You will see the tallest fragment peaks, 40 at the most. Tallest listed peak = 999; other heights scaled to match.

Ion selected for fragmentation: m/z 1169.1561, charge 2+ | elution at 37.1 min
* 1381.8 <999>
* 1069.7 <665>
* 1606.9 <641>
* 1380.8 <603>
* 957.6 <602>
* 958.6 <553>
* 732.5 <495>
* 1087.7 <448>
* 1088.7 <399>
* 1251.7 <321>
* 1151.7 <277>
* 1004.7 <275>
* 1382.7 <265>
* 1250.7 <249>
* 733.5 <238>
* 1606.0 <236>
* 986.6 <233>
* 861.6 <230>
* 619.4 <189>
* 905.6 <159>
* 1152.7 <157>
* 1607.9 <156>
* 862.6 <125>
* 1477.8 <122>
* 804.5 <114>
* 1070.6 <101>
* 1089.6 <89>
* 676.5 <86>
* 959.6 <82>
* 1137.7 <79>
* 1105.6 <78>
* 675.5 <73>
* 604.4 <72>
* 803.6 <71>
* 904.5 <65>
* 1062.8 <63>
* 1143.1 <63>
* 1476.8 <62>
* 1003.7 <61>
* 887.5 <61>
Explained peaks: 861.6 -> y6, 1087.7 -> y8 +PE, 1380.8 -> y11 +PPV, 1606.0 -> y13 +PQ, 803.6 -> y13(2+), 619.4 -> b3 +[TMTpro]-ANE, 732.5 -> b4 +L, 957.6 -> b6 +PQ, 1151.7 -> b8 +PP, 1250.7 -> b9 +V, 1476.8 -> b11 +PE, 675.5 -> y4-H2O, 676.5 -> y4-NH3, 733.5 -> b4 iso1, 862.6 -> y6 iso1, 1152.7 -> b8 iso1
Interpretation: [TMTpro]-ANELPQPPVPEPANAGK[TMTpro] (confidence 90%)
Chemical formula: C92[13C]14H171N23[15N]4O31
Bonds covered: 6 of 16
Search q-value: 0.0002
Taxon: Homo sapiens
Precursor neutral mass: 2336.298 Da
Residues the ladder does not order: A1-E3, P5-Q6, P10-E11, P12-K17

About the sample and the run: Organism of origin: Homo sapiens. Experimental condition: strain: HEK293T; material: cultured cells; extract: AHA-labelled newly synthesized proteins, streptavidin enrichment. Proteolysis: trypsin. MS instrument: Orbitrap Fusion Lumos | fragmentation: CID. The fragment scans are low resolution (about ±0.5 m/z).